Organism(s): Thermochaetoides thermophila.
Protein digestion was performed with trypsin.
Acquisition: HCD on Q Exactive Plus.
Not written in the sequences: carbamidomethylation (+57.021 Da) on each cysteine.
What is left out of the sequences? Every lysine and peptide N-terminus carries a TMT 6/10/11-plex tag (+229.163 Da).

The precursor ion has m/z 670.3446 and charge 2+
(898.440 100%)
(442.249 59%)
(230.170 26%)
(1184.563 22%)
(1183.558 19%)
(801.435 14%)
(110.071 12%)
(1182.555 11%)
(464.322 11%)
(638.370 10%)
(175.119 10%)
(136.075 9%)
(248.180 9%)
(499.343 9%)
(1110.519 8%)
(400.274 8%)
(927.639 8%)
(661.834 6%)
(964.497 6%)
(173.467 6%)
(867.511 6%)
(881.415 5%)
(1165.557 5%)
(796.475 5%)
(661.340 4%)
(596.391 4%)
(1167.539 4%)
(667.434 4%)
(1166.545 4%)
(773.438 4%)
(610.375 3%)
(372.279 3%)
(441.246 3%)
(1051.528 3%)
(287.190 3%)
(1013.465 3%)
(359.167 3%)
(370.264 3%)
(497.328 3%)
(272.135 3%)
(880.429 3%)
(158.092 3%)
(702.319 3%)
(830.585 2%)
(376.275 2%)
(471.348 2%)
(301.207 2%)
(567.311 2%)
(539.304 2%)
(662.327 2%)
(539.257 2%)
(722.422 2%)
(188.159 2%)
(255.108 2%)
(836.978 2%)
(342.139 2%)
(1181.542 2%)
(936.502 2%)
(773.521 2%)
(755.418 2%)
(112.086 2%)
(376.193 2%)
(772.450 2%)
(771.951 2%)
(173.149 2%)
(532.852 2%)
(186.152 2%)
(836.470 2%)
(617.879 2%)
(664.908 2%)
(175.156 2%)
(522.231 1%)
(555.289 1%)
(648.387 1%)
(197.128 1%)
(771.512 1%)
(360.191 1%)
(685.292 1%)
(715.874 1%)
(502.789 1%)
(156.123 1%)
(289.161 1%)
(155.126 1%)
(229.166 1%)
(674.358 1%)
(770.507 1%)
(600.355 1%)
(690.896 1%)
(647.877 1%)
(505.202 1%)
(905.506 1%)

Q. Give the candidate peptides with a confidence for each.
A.
1. PDPVYYSNR - 99%

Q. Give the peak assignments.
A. 112.086 immonium R-NH3, 136.075 immonium Y, 158.092 y1-NH3, 175.119 y1, 197.128 int(PV), 230.170 tag ion, 272.135 y2-NH3, 289.161 y2, 359.167 y3-NH3, 360.191 int(PVY), 376.193 y3, 442.249 b2, 522.231 y4-NH3, 539.257 y4, 539.304 b3, 610.375 a4, 638.370 b4, 661.340 precursor-H2O^2+, 661.834 precursor-NH3^2+, 685.292 y5-NH3, 702.319 y5, 773.438 a5, 801.435 b5, 880.429 y7-H2O, 881.415 y7-NH3, 898.440 y7, 936.502 a6, 964.497 b6, 1013.465 y8, 1051.528 b7